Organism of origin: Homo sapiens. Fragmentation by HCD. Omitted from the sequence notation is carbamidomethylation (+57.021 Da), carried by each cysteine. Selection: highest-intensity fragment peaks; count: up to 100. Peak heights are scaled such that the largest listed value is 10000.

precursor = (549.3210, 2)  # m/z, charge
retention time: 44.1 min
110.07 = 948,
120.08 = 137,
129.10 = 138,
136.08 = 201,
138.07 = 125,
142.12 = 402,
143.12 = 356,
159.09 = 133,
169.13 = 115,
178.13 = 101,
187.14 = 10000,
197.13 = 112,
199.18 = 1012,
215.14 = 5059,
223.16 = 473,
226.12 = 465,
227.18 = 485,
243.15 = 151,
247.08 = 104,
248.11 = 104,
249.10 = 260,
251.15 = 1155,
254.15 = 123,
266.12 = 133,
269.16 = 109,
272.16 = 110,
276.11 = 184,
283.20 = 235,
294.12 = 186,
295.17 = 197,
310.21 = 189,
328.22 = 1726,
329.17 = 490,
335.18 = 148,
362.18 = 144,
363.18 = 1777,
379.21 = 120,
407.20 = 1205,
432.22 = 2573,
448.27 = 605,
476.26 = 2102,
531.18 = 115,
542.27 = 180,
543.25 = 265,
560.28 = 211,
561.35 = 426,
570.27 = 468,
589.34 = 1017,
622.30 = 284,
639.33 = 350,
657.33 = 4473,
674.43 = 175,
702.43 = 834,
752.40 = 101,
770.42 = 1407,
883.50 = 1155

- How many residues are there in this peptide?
  9 amino acid residues.

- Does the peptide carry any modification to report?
  None.

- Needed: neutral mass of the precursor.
  1096.627 Da [(m/z − 1.00728) × 2].

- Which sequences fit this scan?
  TIILPQHLY, probability 99%

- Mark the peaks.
  m/z 187.14: a2+
m/z 215.14: b2+
m/z 657.33: y5+
m/z 432.22: y3+
m/z 476.26: LPQH internal
m/z 363.18: PQH internal
m/z 328.22: b3+
m/z 770.42: y6+
m/z 251.15: HL internal
m/z 883.50: y7+
m/z 199.18: II-CO internal
m/z 110.07: H immonium
m/z 329.17: y5++
m/z 227.18: II internal
m/z 223.16: HL-CO internal
m/z 226.12: PQ internal
m/z 543.25: y4-NH3+
m/z 560.28: y4+
m/z 136.08: Y immonium
m/z 295.17: y2+
m/z 310.21: b3-H2O+
m/z 542.27: y4-H2O+
m/z 266.12: QH internal
m/z 379.21: QHL internal
m/z 197.13: b2-H2O+

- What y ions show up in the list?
  y2, y3, y4, y5, y6 and y7.

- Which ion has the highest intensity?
  m/z 187.14, ion a2+, the first 2 residues (TI), charge 1+, minus CO.